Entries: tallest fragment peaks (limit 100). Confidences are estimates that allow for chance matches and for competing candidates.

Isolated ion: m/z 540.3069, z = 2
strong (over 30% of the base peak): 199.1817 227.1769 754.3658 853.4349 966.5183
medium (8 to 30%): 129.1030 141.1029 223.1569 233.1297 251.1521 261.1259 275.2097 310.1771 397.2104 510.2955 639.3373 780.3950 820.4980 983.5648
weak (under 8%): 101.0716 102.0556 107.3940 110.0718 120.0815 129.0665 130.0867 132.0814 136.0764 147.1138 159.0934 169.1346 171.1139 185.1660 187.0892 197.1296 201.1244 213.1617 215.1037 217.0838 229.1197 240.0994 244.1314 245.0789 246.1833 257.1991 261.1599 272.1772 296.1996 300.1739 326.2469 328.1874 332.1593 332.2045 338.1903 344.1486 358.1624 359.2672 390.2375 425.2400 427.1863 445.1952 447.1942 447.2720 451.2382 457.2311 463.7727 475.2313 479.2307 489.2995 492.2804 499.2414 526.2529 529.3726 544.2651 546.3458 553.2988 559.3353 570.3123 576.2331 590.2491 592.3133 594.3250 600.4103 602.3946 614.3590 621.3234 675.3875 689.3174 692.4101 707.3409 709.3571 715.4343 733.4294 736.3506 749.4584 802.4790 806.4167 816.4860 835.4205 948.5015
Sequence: ILVDELSYK - 99%
Monoisotopic mass: 1078.5910 Da | Bonds covered: 8 of 8 | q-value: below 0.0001 | Protein match: S-adenosyl-L-methionine-dependent methyltransferase (DEACI_2811, A0A8S0X6D3) | Residues: 93-101 | Observed mass: 1078.599 Da | Residues the ladder does not order: none
Fragment annotation: 102.0556 -> imm(E), 129.1030 -> y1-H2O, 130.0867 -> y1-NH3, 136.0764 -> imm(Y), 147.1138 -> y1, 185.1660 -> internal-LV-CO, 199.1817 -> a2, 201.1244 -> internal-LS, 213.1617 -> internal-LV, 215.1037 -> internal-VD, 217.0838 -> internal-DE-CO, 227.1769 -> b2, 245.0789 -> internal-DE, 310.1771 -> y2, 326.2469 -> b3, 328.1874 -> internal-LVD, 344.1486 -> internal-VDE, 358.1624 -> internal-DEL, 397.2104 -> y3, 445.1952 -> internal-DELS, 457.2311 -> internal-LVDE, 492.2804 -> y4-H2O, 510.2955 -> y4, 570.3123 -> b5, 621.3234 -> y5-H2O, 639.3373 -> y5, 736.3506 -> y6-H2O, 754.3658 -> y6, 835.4205 -> y7-H2O, 853.4349 -> y7, 948.5015 -> y8-H2O, 966.5183 -> y8
Apparently also in the isolation window: HIPVVEQTDAGLLVK, 3+, precursor 540.31. Ions: 246.1833 -> y2, 251.1521 -> b2, 359.2672 -> y3, 447.2720 -> b4, 529.3726 -> y5, 546.3458 -> b5, 600.4103 -> y6, 675.3875 -> b6, 715.4343 -> y7, 816.4860 -> y8

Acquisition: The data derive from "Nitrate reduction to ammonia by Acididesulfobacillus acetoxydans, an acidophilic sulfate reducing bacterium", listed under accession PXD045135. The sample was sourced from Acididesulfobacillus acetoxydans. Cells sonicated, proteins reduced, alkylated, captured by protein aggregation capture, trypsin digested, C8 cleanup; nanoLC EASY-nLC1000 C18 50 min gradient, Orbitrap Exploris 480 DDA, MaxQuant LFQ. Sample details: strain: DSM 29876; material: cells; medium: anoxic basal medium with glycerol and yeast extract; time: mid-exponential phase; treatment: nitrate as electron acceptor (20 mM nitrate). Digested with trypsin. Acquired on Orbitrap Exploris 480 with HCD.